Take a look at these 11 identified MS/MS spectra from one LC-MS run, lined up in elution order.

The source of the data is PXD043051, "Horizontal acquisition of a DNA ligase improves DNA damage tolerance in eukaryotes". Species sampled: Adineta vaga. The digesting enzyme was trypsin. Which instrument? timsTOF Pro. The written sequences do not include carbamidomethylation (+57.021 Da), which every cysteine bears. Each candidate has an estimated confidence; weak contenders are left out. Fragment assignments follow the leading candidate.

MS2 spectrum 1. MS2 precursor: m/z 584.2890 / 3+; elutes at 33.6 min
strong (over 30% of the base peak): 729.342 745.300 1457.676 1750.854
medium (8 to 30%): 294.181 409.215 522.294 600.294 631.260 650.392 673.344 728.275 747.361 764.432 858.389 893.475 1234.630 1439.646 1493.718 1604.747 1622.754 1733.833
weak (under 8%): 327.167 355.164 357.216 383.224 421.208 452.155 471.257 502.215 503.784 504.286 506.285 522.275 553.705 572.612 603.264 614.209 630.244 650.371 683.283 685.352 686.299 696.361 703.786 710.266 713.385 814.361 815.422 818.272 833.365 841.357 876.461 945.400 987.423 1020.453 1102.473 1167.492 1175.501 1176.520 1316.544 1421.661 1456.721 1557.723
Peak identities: 294.181 y2 | 522.294 y4 | 650.392 y5 | 764.432 y6 | 893.475 y7 | 503.784 y8^2 | 1493.718 y12 | 747.361 y12^2 | 1622.754 y13 | 502.215 b4 | 631.260 b5 | 745.300 b6 | 858.389 b7 | 987.423 b8 | 1457.676 b12 | 729.342 b12^2 | 1604.747 b13 | 504.286 y4-18 | 355.164 b3-18 | 728.275 b6-17 | 841.357 b7-17 | 603.264 a5 | 1750.854 parent | 357.216 KID internal | 471.257 NKID internal
Peptide call: KEDEENLENKIDFK
Confidence: very strong
Mods: none
Backbone bonds with an ion: 11 of 13
Measured neutral mass: 1749.845 Da

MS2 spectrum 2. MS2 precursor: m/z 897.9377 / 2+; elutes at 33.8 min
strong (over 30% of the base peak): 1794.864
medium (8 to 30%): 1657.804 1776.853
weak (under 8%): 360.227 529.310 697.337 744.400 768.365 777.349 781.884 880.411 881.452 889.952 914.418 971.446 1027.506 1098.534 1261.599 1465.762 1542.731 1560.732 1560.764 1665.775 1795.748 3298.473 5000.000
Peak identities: 360.227 y4 | 777.349 y7 | 914.418 y8 | 1027.506 y9 | 1098.534 y10 | 1560.732 y14 | 1657.804 y15 | 697.337 b6 | 768.365 b7 | 881.452 b8 | 1542.731 y14-18 | 1794.864 parent
Peptide call: HPSDFIALHCQEVGGK
Confidence: strong
Mods: only the fixed ones
Backbone bonds with an ion: 7 of 15
Measured neutral mass: 1793.861 Da

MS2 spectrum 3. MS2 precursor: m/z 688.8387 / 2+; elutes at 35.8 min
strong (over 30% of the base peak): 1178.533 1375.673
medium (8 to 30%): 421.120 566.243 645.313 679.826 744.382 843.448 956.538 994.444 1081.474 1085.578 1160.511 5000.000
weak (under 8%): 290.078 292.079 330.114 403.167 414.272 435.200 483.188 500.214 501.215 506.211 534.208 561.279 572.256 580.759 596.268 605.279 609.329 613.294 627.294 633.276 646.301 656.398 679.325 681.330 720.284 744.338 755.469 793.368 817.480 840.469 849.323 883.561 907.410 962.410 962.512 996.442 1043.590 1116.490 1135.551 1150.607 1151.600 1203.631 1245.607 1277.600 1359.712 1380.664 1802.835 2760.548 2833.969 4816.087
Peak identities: 645.313 y5 | 744.382 y6 | 843.448 y7 | 956.538 y8 | 1085.578 y9 | 1245.607 y10 | 292.079 b2 | 421.120 b3 | 534.208 b4 | 633.276 b5 | 627.294 y5-18 | 506.211 a4 | 605.279 a5 | 679.826 parent-18^2 | 403.167 CEL internal
Peptide call: MCELVVTTMHR
Confidence: strong
Mods: only the fixed ones
Backbone bonds with an ion: 6 of 10
Measured neutral mass: 1375.663 Da

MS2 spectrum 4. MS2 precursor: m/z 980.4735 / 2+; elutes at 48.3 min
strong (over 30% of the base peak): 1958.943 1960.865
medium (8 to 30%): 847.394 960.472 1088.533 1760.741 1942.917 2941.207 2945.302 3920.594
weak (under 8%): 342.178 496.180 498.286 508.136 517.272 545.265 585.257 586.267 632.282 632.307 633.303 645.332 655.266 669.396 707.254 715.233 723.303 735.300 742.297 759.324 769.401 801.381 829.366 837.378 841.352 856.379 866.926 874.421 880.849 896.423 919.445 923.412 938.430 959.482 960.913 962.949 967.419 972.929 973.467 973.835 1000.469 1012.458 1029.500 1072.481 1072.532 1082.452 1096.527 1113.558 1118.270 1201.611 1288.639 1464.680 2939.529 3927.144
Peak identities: 517.272 y4 | 632.307 y5 | 847.394 y7 | 960.472 y8 | 1088.533 y9 | 1201.611 y10 | 1288.639 y11 | 866.926 y15^2 | 342.178 b3 | 585.257 b5 | 759.324 b7 | 1000.469 b9 | 1113.558 b10 | 829.366 y7-18 | 801.381 y14-17^2 | 655.266 b6-17 | 742.297 b7-17 | 1096.527 b10-17
Peptide call: NLNNESSIQLNTDDLNR
Confidence: very strong
Mods: none
Backbone bonds with an ion: 10 of 16
Measured neutral mass: 1958.932 Da

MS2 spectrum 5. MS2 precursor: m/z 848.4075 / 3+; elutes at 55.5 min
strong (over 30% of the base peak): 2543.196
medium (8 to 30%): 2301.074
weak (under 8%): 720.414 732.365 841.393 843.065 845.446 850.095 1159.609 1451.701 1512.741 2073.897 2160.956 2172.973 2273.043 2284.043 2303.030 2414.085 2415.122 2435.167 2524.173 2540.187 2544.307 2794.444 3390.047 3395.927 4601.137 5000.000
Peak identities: 720.414 y6 | 1159.609 y10 | 1512.741 y13 | 2073.897 y18 | 2172.973 y19 | 2415.122 y21 | 2543.196 parent
Peptide call: KIEVSDDEDDTHPNIDTPSLFR
Confidence: strong
Mods: none
Backbone bonds with an ion: 6 of 21
Measured neutral mass: 2542.201 Da

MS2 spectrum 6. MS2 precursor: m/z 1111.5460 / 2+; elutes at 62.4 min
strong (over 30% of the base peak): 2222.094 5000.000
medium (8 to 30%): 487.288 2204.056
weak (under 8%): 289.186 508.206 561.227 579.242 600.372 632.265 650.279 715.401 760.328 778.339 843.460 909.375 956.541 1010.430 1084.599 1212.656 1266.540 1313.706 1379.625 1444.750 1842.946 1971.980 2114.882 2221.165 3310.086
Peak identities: 289.186 y3 | 487.288 y5 | 600.372 y6 | 715.401 y7 | 843.460 y8 | 956.541 y9 | 1084.599 y10 | 1212.656 y11 | 1313.706 y12 | 1444.750 y13 | 1842.946 y17 | 1971.980 y18 | 508.206 b4 | 579.242 b5 | 650.279 b6 | 778.339 b7 | 909.375 b8 | 1010.430 b9 | 1266.540 b11 | 1379.625 b12 | 561.227 b5-18 | 632.265 b6-18 | 760.328 b7-18
Peptide call: SYEQAAQMTQQLQDLPTAAK
Confidence: very strong
Mods: none
Backbone bonds with an ion: 15 of 19
Measured neutral mass: 2221.077 Da

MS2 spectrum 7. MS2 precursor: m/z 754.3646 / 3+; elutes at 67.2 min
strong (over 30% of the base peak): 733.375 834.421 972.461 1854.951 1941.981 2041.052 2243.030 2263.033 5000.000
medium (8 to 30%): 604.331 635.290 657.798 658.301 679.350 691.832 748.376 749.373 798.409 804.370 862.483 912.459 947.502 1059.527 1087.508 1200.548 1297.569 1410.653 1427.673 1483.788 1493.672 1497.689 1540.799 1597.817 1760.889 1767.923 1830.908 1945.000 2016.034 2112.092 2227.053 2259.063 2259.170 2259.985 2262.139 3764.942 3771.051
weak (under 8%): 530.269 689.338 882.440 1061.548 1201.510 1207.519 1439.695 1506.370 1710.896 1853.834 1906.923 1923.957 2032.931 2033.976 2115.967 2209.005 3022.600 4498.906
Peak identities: 604.331 y5 | 733.375 y6 | 834.421 y7 | 947.502 y8 | 1061.548 y9 | 1854.951 y16 | 1941.981 y17 | 804.370 b7 | 972.461 b9 | 1200.548 b11 | 657.798 b12^2 | 1427.673 b13 | 1923.957 y17-18 | 1297.569 b12-17 | 1410.653 b13-17 | 658.301 b12^2 M+1
Peptide call: DGFSFHLPANNNLTESQIEK
Confidence: strong
Mods: none
Backbone bonds with an ion: 9 of 19
Measured neutral mass: 2260.072 Da

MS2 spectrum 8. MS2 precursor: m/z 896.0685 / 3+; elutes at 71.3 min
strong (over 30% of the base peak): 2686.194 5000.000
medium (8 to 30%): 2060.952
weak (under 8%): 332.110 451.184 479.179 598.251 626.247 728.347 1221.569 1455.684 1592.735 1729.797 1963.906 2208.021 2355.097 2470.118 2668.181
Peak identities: 1221.569 y10 | 1455.684 y12 | 728.347 y12^2 | 1592.735 y13 | 1729.797 y14 | 1963.906 y16 | 2060.952 y17 | 2208.021 y18 | 2355.097 y19 | 2470.118 y20 | 332.110 b3 | 479.179 b4 | 626.247 b5 | 451.184 a4 | 598.251 a5 | 2686.194 parent
Peptide call: TDDFFPYAHHPHGFWTGYFTSR
Confidence: strong
Mods: none
Backbone bonds with an ion: 9 of 21
Measured neutral mass: 2685.184 Da

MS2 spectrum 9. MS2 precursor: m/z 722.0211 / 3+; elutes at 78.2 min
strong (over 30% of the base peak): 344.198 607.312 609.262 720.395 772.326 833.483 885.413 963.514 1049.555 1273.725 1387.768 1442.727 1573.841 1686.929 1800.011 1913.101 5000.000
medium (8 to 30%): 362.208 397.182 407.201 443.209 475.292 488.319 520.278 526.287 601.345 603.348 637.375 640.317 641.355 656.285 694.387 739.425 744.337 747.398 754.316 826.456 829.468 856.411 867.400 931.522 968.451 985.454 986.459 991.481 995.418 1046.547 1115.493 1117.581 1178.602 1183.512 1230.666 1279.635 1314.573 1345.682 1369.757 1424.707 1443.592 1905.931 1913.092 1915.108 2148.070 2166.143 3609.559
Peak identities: 407.201 y3 | 520.278 y4 | 607.312 y5 | 720.395 y6 | 833.483 y7 | 1049.555 y9 | 1178.602 y10 | 1279.635 y11 | 640.317 y11^2 | 397.182 b4 | 609.262 b6 | 772.326 b7 | 885.413 b8 | 443.209 b8^2 | 986.459 b9 | 1115.493 b10 | 754.316 b7-18 | 867.400 b8-18 | 968.451 b9-18
Peptide call: HTSAPDYLTESELISLMEK
Confidence: very strong
Mods: none
Backbone bonds with an ion: 11 of 18
Measured neutral mass: 2163.041 Da

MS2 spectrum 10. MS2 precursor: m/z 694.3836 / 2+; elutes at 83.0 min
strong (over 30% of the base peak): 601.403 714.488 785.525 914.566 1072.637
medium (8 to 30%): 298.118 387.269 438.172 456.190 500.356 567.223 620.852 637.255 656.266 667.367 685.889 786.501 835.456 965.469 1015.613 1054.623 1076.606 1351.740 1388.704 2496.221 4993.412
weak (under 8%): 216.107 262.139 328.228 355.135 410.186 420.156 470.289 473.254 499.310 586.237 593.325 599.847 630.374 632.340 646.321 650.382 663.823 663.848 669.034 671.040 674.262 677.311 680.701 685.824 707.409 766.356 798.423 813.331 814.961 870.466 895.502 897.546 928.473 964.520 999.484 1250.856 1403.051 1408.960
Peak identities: 387.269 y3 | 500.356 y4 | 601.403 y5 | 714.488 y6 | 785.525 y7 | 914.566 y8 | 1015.613 y9 | 1072.637 y10 | 897.546 y8-17 | 499.310 y9-18^2 | 1054.623 y10-18 | 620.852 y11-18^2 | 298.118 b2-18 | 456.190 b4-18 | 656.266 b6-18
Peptide call: EWGTEAITLLVR
Confidence: very strong
Mods: none
Backbone bonds with an ion: 8 of 11
Measured neutral mass: 1386.753 Da

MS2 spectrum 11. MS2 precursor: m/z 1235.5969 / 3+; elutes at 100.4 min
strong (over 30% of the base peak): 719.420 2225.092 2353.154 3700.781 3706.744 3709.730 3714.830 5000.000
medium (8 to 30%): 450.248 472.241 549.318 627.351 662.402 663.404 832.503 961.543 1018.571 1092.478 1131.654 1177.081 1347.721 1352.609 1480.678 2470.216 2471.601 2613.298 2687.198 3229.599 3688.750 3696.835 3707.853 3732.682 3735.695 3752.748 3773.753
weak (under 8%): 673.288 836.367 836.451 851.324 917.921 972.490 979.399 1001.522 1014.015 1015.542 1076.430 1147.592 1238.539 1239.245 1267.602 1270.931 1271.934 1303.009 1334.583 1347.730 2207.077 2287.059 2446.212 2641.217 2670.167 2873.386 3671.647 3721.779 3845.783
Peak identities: 450.248 y3 | 549.318 y4 | 662.402 y5 | 719.420 y6 | 832.503 y7 | 961.543 y8 | 1018.571 y9 | 1131.654 y10 | 1347.730 y12 | 2225.092 y20 | 2353.154 y21 | 1177.081 y21^2 | 2613.298 y23 | 851.324 b7 | 979.399 b8 | 1092.478 b9 | 1352.609 b11 | 1480.678 b12 | 2687.198 b23 | 1001.522 y9-17 | 2207.077 y20-18 | 673.288 b6-18 | 2670.167 b23-17
Peptide call: SEEMTLCQLFLQPDAAYSCISELGELGIVQFR
Confidence: strong
Mods: only the fixed ones
Backbone bonds with an ion: 14 of 31
Measured neutral mass: 3703.769 Da